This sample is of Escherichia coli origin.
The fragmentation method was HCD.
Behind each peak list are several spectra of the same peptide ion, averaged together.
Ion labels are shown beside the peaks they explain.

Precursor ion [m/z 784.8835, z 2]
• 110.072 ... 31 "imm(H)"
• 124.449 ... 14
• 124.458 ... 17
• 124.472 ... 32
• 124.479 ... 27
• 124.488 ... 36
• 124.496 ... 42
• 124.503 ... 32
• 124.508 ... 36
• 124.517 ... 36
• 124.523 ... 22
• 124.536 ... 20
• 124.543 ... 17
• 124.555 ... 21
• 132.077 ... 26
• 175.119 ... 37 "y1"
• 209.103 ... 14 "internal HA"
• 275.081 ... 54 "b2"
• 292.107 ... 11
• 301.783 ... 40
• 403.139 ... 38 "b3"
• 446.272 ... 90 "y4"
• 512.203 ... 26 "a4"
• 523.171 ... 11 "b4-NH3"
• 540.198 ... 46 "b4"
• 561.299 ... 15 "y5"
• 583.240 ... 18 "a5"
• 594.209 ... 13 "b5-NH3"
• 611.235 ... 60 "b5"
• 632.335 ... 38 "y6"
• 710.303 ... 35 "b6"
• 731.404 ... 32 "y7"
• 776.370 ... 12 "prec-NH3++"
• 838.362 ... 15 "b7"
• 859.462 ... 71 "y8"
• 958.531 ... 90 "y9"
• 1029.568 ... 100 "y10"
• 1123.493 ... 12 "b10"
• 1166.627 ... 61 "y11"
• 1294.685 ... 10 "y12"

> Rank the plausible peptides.
1) NC(+57.02)QHAVQVADASIR | confident